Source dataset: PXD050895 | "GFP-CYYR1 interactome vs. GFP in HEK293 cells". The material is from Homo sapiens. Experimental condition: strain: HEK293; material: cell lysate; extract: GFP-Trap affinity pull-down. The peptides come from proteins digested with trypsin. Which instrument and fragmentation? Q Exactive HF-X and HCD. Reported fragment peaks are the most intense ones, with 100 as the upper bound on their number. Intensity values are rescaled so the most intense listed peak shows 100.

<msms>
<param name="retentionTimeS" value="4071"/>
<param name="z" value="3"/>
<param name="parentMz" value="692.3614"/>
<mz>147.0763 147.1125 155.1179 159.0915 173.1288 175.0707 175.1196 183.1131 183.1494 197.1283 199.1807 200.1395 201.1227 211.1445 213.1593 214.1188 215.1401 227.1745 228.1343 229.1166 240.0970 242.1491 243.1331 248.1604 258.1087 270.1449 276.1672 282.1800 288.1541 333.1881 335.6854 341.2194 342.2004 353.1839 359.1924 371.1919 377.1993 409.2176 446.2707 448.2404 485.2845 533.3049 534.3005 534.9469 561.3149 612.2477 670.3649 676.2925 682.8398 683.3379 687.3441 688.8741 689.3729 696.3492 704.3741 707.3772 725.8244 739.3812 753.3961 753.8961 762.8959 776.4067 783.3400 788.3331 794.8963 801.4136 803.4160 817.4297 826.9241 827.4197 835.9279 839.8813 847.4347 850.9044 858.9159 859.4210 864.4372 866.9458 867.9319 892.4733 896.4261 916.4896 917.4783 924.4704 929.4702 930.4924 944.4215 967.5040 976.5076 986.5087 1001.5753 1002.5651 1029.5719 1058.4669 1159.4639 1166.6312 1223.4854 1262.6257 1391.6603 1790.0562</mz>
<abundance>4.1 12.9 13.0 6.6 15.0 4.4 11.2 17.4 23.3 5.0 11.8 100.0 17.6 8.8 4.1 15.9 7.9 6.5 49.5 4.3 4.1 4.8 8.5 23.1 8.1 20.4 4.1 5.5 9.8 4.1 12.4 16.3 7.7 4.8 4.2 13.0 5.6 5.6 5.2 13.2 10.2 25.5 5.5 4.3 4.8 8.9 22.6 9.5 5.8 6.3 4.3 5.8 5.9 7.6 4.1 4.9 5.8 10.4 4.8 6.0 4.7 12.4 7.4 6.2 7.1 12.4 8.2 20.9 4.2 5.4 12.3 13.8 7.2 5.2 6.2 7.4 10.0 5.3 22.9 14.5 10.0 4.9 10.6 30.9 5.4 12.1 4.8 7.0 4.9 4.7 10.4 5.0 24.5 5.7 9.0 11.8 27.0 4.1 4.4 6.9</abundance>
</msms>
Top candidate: NLIEQLEQDKGM[Oxidation]VIAETK
How sure: 99%
PTMs: oxidation on M12
Error: +0.4 ppm
Matched intensity: 35%
Backbone bonds with an ion: 9 of 17
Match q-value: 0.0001
Protein match: Golgin subfamily A member 4 (GOLGA4, Q13439)
Taxon: Homo sapiens
Precursor neutral mass: 2074.062 Da
Residues whose order the peaks leave open: N1-L2, E7-I14
Assignments: 147.1125 (y1) | 200.1395 (a2) | 228.1343 (b2) | 248.1604 (y2) | 341.2194 (b3) | 353.1839 (internal IEQ-H2O) | 359.1924 (y3-H2O) | 371.1919 (internal IEQ) | 377.1993 (y3) | 448.2404 (y4) | 682.8398 (y12^2+) | 683.3379 (y12^2+ isotope) | 707.3772 (y13-CH4SO^2+) | 739.3812 (y13^2+) | 794.8963 (y14-NH3^2+) | 803.4160 (y14^2+) | 835.9279 (y15-CH4SO^2+) | 859.4210 (y15-NH3^2+) | 867.9319 (y15^2+) | 892.4733 (y16-CH4SO^2+) | 924.4704 (y16^2+)